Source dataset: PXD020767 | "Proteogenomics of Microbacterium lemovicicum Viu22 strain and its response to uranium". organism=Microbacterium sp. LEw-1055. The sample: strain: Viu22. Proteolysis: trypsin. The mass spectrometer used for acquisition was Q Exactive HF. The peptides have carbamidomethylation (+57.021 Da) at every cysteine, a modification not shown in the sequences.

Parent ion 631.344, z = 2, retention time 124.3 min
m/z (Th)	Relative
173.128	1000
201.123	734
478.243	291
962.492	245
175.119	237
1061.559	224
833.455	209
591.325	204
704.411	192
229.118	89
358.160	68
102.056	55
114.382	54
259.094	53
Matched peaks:
y1 +R: 175.119
y4 +AMT: 478.243
y5 +L: 591.325
y6 +L: 704.411
y7 +E: 833.455
y8 +E: 962.492
y9 +V: 1061.559
b2 +SL: 201.123
a2: 173.128
int VE: 229.118
int EE: 259.094
int VEE: 358.160
imm(E): 102.056
Best hit: SLVEELLAMTR - confident, 99%
Modifications: none; Calculated monoisotopic mass: 1260.6748 Da; Matched intensity: 99%; Cleavages seen: 7 of 10; Measured neutral mass: 1260.673 Da; Order not shown by the fragments: S1-L2, A8-T10